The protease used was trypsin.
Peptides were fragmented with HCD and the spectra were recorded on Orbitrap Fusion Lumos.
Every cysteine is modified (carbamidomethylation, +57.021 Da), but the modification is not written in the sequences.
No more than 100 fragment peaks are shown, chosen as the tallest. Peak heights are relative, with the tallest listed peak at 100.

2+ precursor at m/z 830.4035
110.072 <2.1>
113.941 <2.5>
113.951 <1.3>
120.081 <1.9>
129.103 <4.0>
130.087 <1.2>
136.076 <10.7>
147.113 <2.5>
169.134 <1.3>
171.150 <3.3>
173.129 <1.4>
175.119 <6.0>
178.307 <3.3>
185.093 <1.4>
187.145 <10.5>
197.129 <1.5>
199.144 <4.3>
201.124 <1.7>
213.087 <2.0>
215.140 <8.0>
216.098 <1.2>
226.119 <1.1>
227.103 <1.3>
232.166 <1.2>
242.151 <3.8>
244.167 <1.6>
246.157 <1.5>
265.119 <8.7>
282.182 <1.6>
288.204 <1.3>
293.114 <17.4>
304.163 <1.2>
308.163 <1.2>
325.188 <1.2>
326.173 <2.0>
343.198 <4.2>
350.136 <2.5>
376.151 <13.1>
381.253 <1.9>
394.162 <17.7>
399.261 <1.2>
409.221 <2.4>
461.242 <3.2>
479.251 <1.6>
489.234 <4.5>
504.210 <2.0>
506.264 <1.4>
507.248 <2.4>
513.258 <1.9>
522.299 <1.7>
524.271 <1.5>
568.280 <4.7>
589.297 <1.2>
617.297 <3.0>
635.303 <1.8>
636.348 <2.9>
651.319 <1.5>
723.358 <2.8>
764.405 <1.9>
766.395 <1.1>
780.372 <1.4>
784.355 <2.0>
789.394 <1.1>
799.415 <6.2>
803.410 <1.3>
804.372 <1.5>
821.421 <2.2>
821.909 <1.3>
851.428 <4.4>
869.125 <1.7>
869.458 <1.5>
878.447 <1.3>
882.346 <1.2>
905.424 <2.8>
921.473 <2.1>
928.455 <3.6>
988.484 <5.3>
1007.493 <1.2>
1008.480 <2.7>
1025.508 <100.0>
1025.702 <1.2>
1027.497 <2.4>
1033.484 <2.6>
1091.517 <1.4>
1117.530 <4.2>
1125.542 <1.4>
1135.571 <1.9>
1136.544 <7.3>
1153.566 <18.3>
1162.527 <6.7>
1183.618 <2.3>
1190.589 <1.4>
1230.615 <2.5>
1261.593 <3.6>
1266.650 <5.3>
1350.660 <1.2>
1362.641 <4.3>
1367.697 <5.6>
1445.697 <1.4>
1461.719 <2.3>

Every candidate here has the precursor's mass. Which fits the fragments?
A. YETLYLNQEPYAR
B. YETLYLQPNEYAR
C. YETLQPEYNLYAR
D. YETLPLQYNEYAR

Answer: C
Compare the matched b and y ions: 12 for A, 9 for B, 16 for C and 9 for D.

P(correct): 0.99
Fragment matches: 136.08 -> Y immonium; 175.12 -> y1; 187.15 -> internal-TL-CO; 197.13 -> internal-TL-H2O; 215.14 -> internal-TL; 226.12 -> internal-QP; 227.10 -> internal-PE; 242.15 -> internal-LQ; 246.16 -> y2; 265.12 -> a2; 293.11 -> b2; 325.19 -> internal-TLQ-H2O; 343.20 -> internal-TLQ; 376.15 -> b3-H2O; 394.16 -> b3; 409.22 -> y3; 479.25 -> a4; 489.23 -> b4-H2O; 504.21 -> internal-PEYN; 507.25 -> b4; 513.26 -> y8²⁺; 522.30 -> y4; 568.28 -> y9-H2O²⁺; 617.30 -> b5-H2O; 635.30 -> b5; 636.35 -> y5; 799.42 -> y6; 928.46 -> y7; 1007.49 -> y8-H2O; 1008.48 -> y8-NH3; 1025.51 -> y8; 1136.54 -> y9-NH3; 1153.57 -> y9; 1266.65 -> y10; 1367.70 -> y11